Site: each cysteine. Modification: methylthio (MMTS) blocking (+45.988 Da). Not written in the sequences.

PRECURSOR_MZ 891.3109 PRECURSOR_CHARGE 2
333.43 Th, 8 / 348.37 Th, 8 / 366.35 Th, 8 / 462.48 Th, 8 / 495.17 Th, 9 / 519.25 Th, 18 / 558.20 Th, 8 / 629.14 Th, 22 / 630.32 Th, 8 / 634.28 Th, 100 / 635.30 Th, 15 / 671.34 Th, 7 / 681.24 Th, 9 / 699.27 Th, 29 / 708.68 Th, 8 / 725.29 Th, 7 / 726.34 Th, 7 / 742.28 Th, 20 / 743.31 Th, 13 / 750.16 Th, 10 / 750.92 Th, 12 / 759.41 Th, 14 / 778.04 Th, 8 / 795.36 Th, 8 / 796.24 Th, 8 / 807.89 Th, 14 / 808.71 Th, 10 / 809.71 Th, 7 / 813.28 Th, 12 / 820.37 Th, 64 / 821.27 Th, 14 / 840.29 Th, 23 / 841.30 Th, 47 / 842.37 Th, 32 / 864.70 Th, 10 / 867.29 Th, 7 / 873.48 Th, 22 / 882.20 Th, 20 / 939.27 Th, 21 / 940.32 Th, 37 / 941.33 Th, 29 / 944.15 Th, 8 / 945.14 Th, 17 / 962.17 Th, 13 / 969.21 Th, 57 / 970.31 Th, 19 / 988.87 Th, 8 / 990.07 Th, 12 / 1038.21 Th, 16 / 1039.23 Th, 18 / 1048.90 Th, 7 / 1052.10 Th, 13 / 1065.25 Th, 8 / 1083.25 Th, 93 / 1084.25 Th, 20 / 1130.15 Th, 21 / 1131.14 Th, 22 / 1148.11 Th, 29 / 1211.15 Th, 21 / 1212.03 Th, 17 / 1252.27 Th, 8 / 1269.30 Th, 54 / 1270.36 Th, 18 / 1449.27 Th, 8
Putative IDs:
- CDTFWNCWN(deam)GEASR (confidence 99%)
Calculated monoisotopic mass: 1780.6102 Da
Error: -1.7 ppm
Bond coverage: 9 of 13
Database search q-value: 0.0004
Protein: Chitin-binding type-2 domain-containing protein (BEMITA_LOCUS8947, A0A9P0AEP4)
Protein positions: 111-124
Assignments: 519.25 (y5) | 634.28 (y6) | 820.37 (y7) | 969.21 (y8) | 1083.25 (y9) | 1269.30 (y10) | 708.68 (y11++) | 759.41 (y12++) | 699.27 (b5) | 813.28 (b6) | 962.17 (b7) | 1148.11 (b8) | 1449.27 (b11) | 1065.25 (y9-H2O) | 1252.27 (y10-NH3) | 495.17 (b4-H2O) | 681.24 (b5-H2O) | 795.36 (b6-H2O) | 796.24 (b6-NH3) | 944.15 (b7-H2O) | 945.14 (b7-NH3) | 1130.15 (b8-H2O) | 1131.14 (b8-NH3) | 671.34 (a5) | 882.20 (precursor-H2O++) | 635.30 (y6 13C) | 821.27 (y7 13C) | 970.31 (y8 13C) | 1084.25 (y9 13C) | 1270.36 (y10 13C)

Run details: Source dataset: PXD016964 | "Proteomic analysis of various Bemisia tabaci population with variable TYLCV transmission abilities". In terms of species, the sample is from Bemisia tabaci. Conditions of this sample: material: whole adult insects; medium: cotton seedlings. The protein sample was treated with trypsin for digestion. Recorded on LTQ Orbitrap Velos. Low-resolution MS/MS; allow 0.5 m/z on fragment masses.